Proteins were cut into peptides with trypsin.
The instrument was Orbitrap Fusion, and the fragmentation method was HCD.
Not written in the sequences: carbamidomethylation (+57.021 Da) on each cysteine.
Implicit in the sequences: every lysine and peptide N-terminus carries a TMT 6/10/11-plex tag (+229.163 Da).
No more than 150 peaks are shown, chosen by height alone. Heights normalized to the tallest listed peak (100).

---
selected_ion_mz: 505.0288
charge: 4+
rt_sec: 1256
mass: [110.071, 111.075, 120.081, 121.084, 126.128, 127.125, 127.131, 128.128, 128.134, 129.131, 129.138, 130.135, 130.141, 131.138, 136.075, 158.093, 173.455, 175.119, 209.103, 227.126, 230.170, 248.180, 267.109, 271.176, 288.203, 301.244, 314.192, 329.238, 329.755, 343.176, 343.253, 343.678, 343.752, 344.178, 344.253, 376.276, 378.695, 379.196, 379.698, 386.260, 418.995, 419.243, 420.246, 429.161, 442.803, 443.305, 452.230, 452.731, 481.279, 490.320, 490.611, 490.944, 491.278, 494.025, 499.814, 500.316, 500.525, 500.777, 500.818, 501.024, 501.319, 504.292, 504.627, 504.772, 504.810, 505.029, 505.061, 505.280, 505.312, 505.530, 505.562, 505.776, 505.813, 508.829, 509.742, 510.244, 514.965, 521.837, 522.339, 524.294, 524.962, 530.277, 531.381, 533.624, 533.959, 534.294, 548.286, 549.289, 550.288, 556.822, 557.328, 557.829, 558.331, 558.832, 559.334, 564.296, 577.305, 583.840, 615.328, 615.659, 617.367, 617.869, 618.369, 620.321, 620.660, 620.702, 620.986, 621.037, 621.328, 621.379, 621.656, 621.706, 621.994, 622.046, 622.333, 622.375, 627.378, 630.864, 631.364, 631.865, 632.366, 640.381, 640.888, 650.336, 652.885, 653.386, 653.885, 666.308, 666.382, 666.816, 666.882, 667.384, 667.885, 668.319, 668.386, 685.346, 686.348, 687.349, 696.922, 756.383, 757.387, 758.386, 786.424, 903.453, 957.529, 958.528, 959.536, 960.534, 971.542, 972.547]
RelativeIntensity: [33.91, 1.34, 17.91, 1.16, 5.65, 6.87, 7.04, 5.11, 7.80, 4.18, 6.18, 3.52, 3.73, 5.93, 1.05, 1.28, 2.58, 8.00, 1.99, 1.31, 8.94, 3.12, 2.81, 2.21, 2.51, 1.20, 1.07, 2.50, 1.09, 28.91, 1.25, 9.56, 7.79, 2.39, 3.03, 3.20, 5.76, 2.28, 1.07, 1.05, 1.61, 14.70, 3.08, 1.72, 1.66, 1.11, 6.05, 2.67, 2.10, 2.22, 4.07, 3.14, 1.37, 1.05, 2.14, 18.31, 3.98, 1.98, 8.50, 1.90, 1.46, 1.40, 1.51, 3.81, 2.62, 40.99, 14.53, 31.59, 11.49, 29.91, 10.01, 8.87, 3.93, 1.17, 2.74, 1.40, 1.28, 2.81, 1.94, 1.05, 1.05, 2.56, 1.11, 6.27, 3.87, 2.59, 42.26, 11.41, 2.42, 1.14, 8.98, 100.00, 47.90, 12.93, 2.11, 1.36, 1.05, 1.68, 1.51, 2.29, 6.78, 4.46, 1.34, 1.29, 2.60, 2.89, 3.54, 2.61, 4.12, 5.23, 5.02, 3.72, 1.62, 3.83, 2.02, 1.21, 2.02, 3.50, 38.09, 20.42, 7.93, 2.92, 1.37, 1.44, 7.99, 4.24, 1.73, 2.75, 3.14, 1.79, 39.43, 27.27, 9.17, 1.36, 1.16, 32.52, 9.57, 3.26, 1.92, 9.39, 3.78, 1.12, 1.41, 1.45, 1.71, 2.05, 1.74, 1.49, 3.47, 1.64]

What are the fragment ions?
b6++ (557.83); b6++ M+1 (558.33); y4 (548.29); parent++++ (505.03); b8++ (666.88); b7++ (631.36); Imm-H (110.07); y5 (685.35); parent++++ M+1 (505.28); parent++++ M+2 (505.53); y5++ (343.18); b8++ M+1 (667.38); b7++ M+1 (631.87); b5++ (500.32); Imm-F (120.08); y3 (419.24); b6++ M+2 (558.83); y4 M+1 (549.29); y5 M+1 (686.35); y5++ M+1 (343.68); y6 (756.38); b8++ M+2 (667.89); intact tag (230.17); b5++ M+1 (500.82); y1 (175.12); b7++ M+2 (632.37); tag reporter (128.13); b2++ (343.75); tag reporter (127.13); tag reporter (127.13); b10+++ (533.62); tag reporter (129.14); y7++ (452.23); tag reporter (131.14); y6++ (378.70); tag reporter (126.13); tag reporter (128.13); tag reporter (129.13); b9+++ (490.61); parent-H2O++++ (500.53); b10+++ M+1 (533.96); y6 M+1 (757.39); tag reporter (130.14); tag reporter (130.14); y5 M+2 (687.35); b9+++ M+1 (490.94); y3 M+1 (420.25); b2++ M+1 (344.25); int. HE (267.11); y11++ (666.31); y8++ (509.74); y7++ M+1 (452.73); b10+++ M+2 (534.29); y4-H2O (530.28); y2 (288.20); b1 (329.24); y4 M+2 (550.29); y5++ M+2 (344.18); y6++ M+1 (379.20); y2-NH3 (271.18); b6++ M+3 (559.33); int. AH (209.10); parent-NH3++++ (500.78); parent-NH3++++ M+1 (501.02); int. PTDD (429.16); b4++ (442.80); b5++ M+2 (501.32); y7 (903.45); y8++ M+1 (510.24); b9+++ M+2 (491.28); y5-NH3 (668.32); Imm-H M+1 (111.08); y1-NH3 (158.09); a1 (301.24); Imm-F M+1 (121.08); b8++ M+3 (668.39); y6 M+2 (758.39); b4++ M+1 (443.31); y6++ M+2 (379.70); b11+++ (577.31)

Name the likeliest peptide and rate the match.
* VKPTDDFAHEMIR (secure, 99%)